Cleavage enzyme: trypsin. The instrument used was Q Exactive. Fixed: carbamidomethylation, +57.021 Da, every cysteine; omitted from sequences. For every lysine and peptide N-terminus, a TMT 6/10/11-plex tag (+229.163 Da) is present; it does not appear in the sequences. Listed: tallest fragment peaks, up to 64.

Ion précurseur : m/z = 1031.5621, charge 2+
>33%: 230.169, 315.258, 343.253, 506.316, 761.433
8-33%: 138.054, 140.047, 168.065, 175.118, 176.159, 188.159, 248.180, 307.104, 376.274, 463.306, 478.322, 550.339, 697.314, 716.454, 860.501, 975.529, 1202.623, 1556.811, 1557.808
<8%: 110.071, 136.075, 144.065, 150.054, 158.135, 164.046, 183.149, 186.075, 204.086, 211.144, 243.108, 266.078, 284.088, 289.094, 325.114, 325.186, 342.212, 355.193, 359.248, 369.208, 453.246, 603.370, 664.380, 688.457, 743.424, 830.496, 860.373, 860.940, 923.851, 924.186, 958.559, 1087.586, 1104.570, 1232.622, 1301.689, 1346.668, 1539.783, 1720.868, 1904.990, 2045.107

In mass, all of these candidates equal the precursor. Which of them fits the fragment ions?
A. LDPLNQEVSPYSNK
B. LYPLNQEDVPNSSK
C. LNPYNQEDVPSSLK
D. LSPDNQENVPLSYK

Best fit: B

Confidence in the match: 99%
Assignments:
ion	m/z
y1	376.274
y2	463.306
y3	550.339
y4	664.380
y5	761.433
y6	860.501
y7	975.529
y8	1104.570
y9	1232.622
y10	1346.668
y12	1556.811
b1	343.253
b2	506.316
b3	603.370
b4	716.454
b5	830.496
b6	958.559
b7	1087.586
b8	1202.623
b9	1301.689
y1-NH3	359.248
y5-H2O	743.424
y12-NH3	1539.783
a1	315.258
a2	478.322
a4	688.457
int(PL-CO)	183.149
int(PL)	211.144
int(NQ)	243.108
int(PLN)	325.186
int(PLNQ)	453.246
int(PLNQED)	697.314
imm Y	136.075
tag ion	230.169